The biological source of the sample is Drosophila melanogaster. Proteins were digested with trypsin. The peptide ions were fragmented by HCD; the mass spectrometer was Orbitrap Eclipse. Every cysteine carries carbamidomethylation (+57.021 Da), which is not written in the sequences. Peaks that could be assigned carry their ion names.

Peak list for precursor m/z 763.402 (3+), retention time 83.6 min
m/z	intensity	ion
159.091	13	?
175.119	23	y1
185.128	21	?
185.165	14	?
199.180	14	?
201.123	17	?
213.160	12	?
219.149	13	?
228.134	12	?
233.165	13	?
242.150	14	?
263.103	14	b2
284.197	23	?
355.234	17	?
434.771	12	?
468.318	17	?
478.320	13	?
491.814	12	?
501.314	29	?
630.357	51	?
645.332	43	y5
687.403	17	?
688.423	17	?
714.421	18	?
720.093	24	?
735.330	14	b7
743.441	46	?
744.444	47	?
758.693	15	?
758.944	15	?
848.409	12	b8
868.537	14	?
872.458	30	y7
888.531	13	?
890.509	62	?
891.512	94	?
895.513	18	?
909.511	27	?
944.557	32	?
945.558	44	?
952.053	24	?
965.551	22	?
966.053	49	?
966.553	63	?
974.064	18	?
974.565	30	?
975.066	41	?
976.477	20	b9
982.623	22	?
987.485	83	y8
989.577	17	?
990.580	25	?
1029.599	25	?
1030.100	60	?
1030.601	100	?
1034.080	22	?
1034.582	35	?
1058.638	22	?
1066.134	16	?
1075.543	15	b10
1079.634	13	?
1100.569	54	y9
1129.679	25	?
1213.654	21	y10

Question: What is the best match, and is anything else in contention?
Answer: FDVNTSAIQVLIDQVNNLER
How sure: 99%
Next best: none found

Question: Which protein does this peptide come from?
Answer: Clathrin heavy chain (Chc, P29742), residues 1076 to 1095.